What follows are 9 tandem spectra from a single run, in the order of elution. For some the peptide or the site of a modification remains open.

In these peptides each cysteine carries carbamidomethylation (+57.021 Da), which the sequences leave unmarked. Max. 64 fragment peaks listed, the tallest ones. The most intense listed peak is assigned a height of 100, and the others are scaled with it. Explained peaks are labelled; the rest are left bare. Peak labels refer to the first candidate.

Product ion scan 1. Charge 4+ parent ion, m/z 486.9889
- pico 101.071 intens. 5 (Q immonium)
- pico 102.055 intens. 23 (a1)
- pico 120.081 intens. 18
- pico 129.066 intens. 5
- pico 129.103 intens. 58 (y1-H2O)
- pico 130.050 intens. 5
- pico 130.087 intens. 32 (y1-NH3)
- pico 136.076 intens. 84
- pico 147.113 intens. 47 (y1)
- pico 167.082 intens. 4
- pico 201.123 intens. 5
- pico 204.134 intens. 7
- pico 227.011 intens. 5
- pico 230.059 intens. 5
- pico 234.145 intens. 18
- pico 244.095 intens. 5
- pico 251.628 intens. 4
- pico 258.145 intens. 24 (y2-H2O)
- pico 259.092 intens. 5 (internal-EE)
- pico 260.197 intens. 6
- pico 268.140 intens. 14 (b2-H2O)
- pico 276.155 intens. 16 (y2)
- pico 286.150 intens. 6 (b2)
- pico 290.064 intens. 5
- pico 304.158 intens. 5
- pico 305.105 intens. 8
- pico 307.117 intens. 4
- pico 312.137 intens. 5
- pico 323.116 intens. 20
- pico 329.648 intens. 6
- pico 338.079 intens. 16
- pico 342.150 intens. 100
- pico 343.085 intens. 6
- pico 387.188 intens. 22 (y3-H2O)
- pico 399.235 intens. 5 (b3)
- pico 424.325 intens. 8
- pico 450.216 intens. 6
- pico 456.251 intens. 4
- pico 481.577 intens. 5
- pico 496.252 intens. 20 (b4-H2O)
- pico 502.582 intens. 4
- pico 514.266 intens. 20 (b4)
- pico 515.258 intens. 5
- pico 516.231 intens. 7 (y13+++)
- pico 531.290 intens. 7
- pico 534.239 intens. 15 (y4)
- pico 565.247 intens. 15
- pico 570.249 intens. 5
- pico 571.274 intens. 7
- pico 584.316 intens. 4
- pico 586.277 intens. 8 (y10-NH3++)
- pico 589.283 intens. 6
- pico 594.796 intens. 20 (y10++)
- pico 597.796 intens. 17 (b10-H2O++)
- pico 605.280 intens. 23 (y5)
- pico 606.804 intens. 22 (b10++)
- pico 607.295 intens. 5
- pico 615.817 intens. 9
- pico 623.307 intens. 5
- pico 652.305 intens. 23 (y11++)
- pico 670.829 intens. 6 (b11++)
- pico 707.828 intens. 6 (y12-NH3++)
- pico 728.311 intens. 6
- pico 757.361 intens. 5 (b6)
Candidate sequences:
1. ERLDQDGRLEQAEEEK (0.99)
Chemical formula: C78H129N25O33
Error: +4.1 ppm
Share of listed intensity explained: 50%
Source protein: Lethal(3)malignant brain tumor-like protein 4 (L3MBTL4, Q8NA19)
Protein positions: 16-31
Observed mass: 1943.926 Da

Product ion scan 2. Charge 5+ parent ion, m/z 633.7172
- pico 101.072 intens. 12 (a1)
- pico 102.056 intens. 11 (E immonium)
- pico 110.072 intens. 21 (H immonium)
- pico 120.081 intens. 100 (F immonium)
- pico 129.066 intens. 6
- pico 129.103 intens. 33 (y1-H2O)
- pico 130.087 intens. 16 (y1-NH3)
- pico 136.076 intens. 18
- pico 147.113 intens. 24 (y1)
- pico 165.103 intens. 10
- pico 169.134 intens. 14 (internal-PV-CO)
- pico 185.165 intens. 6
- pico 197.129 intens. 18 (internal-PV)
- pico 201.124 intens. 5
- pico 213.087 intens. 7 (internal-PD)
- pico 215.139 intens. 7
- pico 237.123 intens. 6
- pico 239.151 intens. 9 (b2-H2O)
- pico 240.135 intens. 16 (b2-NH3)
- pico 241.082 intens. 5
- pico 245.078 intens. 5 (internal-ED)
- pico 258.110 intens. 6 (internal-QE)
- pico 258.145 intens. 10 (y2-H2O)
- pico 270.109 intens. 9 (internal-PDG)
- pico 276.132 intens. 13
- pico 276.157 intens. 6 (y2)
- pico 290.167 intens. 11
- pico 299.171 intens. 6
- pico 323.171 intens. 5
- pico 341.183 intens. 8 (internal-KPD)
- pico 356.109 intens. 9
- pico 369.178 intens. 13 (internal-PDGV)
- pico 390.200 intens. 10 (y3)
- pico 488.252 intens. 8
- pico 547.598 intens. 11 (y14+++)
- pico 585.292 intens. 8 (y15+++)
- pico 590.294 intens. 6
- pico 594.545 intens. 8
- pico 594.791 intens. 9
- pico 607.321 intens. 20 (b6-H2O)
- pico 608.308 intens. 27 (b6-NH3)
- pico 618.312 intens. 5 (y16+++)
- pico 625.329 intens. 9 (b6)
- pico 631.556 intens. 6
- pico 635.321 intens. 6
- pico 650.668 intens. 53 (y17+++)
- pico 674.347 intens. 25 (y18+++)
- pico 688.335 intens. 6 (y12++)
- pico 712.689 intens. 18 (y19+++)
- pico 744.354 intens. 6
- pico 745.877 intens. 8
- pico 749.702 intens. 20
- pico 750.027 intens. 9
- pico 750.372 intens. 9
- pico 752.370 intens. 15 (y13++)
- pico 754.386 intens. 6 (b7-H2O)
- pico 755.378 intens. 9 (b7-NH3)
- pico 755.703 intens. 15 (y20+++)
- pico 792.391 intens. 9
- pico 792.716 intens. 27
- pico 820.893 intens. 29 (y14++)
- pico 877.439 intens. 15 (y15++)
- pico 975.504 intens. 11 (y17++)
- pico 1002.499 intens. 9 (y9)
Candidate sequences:
1. QKPDGVFQEDAPVIHQEMIGGLRNN[+0.9840]NEK (0.45)
2. QKPDGVFQEDAPVIHQEMIGGLRN[+0.9840]NNEK (0.35)
3. QKPDGVFQEDAPVIHQEMIGGLRNNN[+0.9840]EK (0.15)
Source protein: Complement C3 (C3, P01024)
Protein positions: 1112-1139
Observed mass: 3163.550 Da

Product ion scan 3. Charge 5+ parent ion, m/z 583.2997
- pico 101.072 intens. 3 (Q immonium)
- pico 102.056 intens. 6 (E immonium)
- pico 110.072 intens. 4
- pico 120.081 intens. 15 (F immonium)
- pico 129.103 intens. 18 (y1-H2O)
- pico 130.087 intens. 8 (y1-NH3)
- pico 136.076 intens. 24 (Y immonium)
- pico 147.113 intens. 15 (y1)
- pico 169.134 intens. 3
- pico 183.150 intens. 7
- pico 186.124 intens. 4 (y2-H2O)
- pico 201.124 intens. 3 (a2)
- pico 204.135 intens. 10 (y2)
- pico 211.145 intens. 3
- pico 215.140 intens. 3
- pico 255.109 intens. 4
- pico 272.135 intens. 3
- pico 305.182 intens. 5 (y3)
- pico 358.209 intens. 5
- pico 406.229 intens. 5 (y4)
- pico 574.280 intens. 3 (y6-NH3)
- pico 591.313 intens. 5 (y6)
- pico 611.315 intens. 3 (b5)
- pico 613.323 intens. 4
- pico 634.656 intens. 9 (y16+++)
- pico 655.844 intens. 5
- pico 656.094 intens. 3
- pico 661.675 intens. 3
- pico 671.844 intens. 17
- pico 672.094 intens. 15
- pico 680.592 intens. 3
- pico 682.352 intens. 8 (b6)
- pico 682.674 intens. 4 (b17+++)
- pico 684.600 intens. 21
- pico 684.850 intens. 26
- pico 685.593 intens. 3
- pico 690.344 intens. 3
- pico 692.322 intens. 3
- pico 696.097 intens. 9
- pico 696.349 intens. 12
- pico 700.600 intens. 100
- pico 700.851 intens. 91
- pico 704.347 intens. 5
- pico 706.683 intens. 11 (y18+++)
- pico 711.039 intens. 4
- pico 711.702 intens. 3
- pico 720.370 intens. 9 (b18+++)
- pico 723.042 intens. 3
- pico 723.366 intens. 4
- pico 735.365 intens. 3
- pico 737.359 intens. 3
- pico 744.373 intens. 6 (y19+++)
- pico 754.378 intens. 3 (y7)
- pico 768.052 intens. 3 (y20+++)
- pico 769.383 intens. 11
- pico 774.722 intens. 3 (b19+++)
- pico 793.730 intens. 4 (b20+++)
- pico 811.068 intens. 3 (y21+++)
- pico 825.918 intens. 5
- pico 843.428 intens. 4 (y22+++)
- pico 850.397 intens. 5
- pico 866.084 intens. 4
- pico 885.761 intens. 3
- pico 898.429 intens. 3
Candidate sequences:
1. IDRPEAISEERLREM[+15.9949]FGLYGQTTGK (0.99)
Chemical formula: C125H202N36O42S
Error: +4.2 ppm
Share of listed intensity explained: 33%
Source protein: Small COPII coat GTPase SAR1B (SAR1B, Q9Y6B6)
Protein positions: 136-160
Observed mass: 2911.462 Da

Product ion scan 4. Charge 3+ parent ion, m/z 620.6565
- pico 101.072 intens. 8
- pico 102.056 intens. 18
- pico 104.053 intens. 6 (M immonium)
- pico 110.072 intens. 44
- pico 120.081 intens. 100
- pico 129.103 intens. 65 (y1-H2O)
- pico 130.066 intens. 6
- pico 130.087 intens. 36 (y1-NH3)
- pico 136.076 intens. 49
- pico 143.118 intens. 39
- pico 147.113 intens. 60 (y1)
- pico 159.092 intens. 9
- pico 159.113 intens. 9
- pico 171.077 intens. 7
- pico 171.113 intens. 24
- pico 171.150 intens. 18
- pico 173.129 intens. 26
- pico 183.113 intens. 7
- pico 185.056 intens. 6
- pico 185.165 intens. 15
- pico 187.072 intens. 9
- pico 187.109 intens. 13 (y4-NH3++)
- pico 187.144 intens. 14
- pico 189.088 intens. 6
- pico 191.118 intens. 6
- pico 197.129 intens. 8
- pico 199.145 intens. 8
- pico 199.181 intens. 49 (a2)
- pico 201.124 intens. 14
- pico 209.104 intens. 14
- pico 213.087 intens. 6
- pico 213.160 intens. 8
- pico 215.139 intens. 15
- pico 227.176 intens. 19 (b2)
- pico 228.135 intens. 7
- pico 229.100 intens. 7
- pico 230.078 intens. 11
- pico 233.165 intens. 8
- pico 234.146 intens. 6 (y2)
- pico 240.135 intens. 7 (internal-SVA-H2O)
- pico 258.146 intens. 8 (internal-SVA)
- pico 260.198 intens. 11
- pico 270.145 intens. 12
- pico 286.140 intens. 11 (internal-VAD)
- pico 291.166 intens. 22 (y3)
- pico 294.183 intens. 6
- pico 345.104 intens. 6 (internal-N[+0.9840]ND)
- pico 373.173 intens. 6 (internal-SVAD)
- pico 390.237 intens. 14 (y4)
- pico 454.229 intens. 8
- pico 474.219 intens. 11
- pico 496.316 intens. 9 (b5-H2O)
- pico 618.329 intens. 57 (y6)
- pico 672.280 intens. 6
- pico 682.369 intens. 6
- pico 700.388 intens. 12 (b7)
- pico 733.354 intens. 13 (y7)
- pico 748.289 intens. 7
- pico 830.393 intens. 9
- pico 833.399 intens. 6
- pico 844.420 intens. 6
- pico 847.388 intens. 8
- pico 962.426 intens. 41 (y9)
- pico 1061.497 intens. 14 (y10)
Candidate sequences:
1. LITSVADVVN[+0.9840]NDPMVGSK (0.80)
2. LITSVADVVNN[+0.9840]DPMVGSK (0.15)
Source protein: Glycogen phosphorylase, liver form (PYGL, P06737)
Protein positions: 623-640
Observed mass: 1858.948 Da

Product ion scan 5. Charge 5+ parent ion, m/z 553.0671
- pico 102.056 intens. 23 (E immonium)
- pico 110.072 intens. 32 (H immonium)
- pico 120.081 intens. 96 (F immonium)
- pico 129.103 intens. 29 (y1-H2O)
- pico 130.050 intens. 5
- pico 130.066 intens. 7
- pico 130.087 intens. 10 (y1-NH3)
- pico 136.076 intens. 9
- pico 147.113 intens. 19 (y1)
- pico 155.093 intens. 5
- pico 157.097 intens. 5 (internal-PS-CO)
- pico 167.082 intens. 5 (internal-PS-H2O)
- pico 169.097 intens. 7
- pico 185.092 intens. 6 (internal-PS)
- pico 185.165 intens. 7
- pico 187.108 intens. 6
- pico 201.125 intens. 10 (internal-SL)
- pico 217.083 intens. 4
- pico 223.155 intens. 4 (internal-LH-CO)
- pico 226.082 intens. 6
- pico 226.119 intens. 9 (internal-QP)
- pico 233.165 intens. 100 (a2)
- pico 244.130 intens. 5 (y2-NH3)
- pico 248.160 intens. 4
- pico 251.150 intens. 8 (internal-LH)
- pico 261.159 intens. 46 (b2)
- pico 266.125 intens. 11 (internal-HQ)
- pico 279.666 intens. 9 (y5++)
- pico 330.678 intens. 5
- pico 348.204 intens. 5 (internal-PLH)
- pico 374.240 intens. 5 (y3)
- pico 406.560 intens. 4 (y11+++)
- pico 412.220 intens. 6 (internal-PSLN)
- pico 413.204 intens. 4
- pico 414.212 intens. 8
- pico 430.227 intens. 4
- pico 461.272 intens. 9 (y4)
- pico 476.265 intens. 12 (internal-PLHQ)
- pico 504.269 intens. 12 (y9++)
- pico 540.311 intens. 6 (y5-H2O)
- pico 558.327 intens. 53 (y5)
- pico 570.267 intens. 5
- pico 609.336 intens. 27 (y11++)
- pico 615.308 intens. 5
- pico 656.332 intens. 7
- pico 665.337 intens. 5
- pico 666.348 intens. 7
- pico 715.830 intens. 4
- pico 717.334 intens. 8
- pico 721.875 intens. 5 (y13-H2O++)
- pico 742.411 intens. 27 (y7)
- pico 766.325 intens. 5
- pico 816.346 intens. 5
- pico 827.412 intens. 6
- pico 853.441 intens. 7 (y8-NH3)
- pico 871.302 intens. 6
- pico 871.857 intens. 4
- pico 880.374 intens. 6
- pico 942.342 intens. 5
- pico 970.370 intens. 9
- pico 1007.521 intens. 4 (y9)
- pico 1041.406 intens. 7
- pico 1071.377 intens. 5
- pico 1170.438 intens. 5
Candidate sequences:
1. FIVDGWHEMDAENPLHQPSPSLNK (0.90)
Chemical formula: C123H181N33O38S
Error: +0.9 ppm
Share of listed intensity explained: 77%
Source protein: Hydroxyacyl-coenzyme A dehydrogenase, mitochondrial (HADH, Q16836)
Protein positions: 272-295
Observed mass: 2760.299 Da

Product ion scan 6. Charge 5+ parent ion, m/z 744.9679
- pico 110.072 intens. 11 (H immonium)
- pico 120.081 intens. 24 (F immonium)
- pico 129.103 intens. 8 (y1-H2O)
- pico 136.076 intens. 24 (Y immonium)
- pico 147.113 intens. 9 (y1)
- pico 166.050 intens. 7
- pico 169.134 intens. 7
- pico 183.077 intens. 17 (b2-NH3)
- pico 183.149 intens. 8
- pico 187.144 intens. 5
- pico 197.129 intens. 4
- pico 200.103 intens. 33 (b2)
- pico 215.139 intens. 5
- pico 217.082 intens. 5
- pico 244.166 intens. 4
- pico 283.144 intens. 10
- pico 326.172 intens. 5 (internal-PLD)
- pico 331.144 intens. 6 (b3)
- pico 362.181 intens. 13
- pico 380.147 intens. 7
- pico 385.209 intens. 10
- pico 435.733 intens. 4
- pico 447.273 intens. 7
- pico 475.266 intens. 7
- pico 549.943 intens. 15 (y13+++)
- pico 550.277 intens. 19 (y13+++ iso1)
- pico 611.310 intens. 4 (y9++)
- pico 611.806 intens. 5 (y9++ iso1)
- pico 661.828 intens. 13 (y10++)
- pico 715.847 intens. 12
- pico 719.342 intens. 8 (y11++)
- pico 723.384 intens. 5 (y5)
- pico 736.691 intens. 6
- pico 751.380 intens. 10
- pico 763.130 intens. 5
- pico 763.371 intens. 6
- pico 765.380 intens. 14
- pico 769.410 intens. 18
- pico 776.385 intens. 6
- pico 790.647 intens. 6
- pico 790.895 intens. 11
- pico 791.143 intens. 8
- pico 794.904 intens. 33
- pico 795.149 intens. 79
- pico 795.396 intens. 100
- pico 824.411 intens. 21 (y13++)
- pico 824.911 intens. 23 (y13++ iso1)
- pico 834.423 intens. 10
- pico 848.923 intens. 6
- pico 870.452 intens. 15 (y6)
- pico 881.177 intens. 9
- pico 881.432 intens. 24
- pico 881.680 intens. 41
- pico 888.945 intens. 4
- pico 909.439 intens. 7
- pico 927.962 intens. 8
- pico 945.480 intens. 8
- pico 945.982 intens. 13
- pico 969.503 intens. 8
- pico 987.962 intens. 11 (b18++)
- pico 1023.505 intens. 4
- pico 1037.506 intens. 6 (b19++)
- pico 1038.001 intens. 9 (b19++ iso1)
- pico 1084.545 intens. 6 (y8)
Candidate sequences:
1. AQMVDPRSASEVDRMFPGVPLDTHDVFQYREK (0.90)
Chemical formula: C162H250N46O51S2
Error: +5.5 ppm
Share of listed intensity explained: 35%
Source protein: Matrix metalloproteinase-9 (MMP9, P14780)
Protein positions: 639-670
Observed mass: 3719.803 Da

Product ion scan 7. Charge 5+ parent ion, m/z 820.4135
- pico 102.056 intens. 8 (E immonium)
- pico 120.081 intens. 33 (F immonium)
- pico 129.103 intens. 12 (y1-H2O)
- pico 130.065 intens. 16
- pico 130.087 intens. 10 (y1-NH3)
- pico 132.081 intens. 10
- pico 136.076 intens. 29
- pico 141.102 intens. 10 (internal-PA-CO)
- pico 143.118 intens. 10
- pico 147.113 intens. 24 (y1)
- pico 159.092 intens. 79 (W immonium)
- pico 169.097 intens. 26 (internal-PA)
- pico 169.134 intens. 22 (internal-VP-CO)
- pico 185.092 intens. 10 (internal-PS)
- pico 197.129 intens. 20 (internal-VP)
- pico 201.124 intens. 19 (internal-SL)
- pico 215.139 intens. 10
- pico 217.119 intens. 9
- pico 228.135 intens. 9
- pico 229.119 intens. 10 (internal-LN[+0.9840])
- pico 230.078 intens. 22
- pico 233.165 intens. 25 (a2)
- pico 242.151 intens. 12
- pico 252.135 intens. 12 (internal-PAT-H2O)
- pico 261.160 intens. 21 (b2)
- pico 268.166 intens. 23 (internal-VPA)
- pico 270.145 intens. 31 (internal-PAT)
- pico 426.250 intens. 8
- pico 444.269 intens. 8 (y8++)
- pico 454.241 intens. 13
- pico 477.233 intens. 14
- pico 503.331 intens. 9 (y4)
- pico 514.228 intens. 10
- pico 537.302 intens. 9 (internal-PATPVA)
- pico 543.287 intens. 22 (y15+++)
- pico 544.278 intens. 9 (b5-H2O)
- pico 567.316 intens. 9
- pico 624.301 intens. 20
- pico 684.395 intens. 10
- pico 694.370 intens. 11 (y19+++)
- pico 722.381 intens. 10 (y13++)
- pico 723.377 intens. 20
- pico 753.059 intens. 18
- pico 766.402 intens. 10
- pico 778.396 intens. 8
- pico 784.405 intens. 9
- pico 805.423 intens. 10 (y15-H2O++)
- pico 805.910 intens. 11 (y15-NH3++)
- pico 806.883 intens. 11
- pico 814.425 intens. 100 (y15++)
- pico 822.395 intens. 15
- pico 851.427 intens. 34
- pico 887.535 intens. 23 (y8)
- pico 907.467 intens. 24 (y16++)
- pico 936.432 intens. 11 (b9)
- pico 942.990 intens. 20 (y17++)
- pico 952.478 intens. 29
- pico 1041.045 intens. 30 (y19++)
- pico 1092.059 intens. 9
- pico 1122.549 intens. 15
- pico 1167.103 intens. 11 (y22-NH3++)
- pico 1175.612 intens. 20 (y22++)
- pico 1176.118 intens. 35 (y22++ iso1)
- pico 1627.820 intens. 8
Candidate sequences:
1. LFATEATSDWLN[+0.9840]ANNVPATPVAWPSQEGQNPSLSSIRK (0.30)
2. LFATEATSDWLNAN[+0.9840]NVPATPVAWPSQEGQNPSLSSIRK (0.30)
3. LFATEATSDWLNANN[+0.9840]VPATPVAWPSQEGQNPSLSSIRK (0.30)
Source protein: Carbamoyl-phosphate synthase [ammonia], mitochondrial (CPS1, P31327)
Protein positions: 1388-1425
Observed mass: 4097.031 Da

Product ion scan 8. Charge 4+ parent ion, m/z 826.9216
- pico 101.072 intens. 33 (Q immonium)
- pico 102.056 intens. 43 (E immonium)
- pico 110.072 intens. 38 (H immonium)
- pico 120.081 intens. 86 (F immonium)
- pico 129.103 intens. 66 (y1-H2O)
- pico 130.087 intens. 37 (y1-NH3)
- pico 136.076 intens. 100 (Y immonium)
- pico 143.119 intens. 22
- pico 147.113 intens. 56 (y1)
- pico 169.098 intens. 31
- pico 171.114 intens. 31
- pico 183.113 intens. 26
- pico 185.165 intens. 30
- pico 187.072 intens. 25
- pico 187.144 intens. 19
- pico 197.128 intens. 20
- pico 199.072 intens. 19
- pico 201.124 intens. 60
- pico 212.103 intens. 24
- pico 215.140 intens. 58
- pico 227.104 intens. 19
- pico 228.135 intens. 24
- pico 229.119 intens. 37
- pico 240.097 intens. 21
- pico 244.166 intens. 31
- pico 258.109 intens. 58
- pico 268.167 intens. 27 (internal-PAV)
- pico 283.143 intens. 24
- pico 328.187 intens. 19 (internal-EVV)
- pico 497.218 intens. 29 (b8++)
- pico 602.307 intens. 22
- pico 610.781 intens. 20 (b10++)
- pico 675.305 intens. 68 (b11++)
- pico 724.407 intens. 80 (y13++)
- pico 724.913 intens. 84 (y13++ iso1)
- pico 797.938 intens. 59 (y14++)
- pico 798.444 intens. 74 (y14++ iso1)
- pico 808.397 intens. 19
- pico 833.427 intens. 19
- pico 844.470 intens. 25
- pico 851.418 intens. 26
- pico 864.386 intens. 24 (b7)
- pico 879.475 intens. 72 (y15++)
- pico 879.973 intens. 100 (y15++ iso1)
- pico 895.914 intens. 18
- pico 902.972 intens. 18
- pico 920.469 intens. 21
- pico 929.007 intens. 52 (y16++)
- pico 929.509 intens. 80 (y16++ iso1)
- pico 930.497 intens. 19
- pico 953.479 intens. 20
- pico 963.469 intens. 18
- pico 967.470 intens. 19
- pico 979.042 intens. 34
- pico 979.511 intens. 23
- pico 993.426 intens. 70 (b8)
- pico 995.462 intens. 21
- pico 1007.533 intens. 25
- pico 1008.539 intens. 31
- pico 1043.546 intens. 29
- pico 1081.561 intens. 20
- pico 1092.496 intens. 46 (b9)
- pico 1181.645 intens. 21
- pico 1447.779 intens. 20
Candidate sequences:
1. NSDRLYDEVQEVVYFPAVVHDNLGERLK (0.90)
Chemical formula: C147H226N40O47
Error: +1.5 ppm
Share of listed intensity explained: 56%
Source protein: Secernin-3 (SCRN3, Q0VDG4)
Protein positions: 26-53
Observed mass: 3303.657 Da

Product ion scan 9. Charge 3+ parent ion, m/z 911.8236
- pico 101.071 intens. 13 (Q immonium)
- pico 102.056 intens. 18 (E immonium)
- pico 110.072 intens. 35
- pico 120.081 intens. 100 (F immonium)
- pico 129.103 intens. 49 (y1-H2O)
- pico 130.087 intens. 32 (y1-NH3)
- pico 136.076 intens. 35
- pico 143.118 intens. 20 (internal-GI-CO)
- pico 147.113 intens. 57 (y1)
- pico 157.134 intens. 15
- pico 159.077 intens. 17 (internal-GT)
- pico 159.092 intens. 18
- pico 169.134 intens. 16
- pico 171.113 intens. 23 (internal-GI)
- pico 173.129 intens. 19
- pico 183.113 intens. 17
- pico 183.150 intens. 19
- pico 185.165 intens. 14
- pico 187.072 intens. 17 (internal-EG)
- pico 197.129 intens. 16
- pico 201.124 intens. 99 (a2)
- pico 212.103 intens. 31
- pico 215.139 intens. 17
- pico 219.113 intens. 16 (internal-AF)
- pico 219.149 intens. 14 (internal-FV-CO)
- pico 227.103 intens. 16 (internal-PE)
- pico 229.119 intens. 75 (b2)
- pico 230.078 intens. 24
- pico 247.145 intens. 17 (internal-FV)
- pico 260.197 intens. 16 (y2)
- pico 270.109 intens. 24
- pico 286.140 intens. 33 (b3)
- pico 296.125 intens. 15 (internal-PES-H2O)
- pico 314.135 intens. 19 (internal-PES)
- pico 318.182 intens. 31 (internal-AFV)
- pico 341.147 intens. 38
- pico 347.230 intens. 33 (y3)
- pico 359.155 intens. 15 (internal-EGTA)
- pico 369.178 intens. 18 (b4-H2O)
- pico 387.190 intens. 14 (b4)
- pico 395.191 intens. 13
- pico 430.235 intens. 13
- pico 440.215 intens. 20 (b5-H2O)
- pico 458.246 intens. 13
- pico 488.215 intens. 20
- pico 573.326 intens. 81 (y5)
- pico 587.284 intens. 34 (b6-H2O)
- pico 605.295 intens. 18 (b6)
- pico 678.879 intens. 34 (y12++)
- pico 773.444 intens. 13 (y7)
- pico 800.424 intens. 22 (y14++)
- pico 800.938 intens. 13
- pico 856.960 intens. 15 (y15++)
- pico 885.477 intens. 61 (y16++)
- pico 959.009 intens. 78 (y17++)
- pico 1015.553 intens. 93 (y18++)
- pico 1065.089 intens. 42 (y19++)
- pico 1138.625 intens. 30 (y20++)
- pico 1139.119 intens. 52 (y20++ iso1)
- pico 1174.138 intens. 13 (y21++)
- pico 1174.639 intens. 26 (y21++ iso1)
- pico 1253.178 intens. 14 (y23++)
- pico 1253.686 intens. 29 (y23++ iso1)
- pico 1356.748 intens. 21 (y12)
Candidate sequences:
1. VEGTAFVIFGIQDGEQRISLPESLK (0.99)
Chemical formula: C123H197N31O39
Error: +3.8 ppm
Share of listed intensity explained: 78%
Source protein: Complement C3 (C3, P01024)
Protein positions: 265-289
Observed mass: 2732.449 Da

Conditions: Sample origin: Homo sapiens. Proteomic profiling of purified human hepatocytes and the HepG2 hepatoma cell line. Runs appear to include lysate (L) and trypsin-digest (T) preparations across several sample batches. Sample conditions: method: Q Exactive, LC-MS/MS. The protease here was trypsin. Fragment ions were generated by HCD.